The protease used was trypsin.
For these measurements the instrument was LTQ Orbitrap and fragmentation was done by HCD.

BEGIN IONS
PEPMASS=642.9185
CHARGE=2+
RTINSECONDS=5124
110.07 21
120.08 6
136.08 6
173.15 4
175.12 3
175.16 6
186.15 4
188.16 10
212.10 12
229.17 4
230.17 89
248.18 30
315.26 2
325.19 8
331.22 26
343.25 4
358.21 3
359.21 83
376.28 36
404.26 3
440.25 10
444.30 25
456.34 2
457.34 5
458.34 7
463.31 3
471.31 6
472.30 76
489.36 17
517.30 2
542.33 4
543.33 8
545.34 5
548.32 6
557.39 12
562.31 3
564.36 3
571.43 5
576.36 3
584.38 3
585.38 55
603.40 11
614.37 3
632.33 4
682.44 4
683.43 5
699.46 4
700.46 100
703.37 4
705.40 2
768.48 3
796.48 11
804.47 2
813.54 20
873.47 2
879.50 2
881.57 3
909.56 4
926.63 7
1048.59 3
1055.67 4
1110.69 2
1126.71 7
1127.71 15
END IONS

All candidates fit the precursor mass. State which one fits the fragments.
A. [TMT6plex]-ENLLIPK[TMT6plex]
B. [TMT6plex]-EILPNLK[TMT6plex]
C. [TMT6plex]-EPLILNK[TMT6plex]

The peptide is [TMT6plex]-EILPNLK[TMT6plex] (B). The matched b and y ions number 4 for A, 12 for B and 6 for C.

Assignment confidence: confident
Peak annotations: 700.46 -> y4 | 230.17 -> intact tag | 359.21 -> b1 | 472.30 -> b2 | 585.38 -> b3 | 376.28 -> y1 | 331.22 -> a1 | 444.30 -> a2 | 813.54 -> y5 | 489.36 -> y2 | 557.39 -> a3 | 212.10 -> internal-PN | 603.40 -> y3 | 796.48 -> b5 | 325.19 -> internal-LPN | 926.63 -> y6 | 683.43 -> y4-NH3 | 909.56 -> b6 | 682.44 -> b4 | 768.48 -> a5 | 881.57 -> a6